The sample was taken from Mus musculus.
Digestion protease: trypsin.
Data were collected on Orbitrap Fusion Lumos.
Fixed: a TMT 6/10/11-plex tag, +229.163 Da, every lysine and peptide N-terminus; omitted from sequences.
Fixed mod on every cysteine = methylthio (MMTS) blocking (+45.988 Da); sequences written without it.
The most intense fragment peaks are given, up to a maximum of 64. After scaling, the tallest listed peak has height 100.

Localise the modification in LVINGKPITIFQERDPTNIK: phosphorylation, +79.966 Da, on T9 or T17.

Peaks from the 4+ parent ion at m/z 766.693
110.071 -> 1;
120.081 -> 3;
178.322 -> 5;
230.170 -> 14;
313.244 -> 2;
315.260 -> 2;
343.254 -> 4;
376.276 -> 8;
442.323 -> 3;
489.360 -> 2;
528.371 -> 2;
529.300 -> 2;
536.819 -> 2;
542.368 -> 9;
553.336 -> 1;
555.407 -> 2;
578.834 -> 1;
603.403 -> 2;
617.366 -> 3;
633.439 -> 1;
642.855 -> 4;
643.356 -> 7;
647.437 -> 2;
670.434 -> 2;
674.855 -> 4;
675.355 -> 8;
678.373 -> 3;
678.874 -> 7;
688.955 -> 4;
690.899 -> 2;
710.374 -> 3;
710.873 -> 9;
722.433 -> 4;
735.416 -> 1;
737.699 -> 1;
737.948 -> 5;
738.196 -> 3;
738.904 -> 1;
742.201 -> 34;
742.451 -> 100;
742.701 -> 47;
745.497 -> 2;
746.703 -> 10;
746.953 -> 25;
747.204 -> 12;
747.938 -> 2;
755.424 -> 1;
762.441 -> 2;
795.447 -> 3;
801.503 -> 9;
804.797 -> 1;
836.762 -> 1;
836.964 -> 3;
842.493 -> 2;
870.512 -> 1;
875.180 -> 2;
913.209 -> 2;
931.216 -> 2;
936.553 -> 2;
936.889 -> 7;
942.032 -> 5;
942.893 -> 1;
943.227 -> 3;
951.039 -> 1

The modified site is T9, giving LVINGKPIT(+79.97)IFQERDPTNIK. The observation of b9++ at 737.948, y11++ at 795.447 and y5 at 801.503 is consistent with T9 and inconsistent with T17.

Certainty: 99%
Assignments:
ion	m/z
y1	376.276
y2	489.360
y3	603.403
y5	801.503
y7++	536.819
y10++	738.904
y11++	795.447
b1	343.254
b2	442.323
b3	555.407
b6++	542.368
b8++	647.437
b9++	737.948
y12-H3PO4++	836.964
y14-H3PO4++	942.032
b9-H3PO4++	688.955
b10-H3PO4++	745.497
a1	315.260
parent-H3PO4++++	742.201
parent-NH3++++	762.441
imm. F	120.081
whole tag	230.170
parent-H3PO4++++ 13C	742.451
parent-H3PO4++++ 13C2	742.701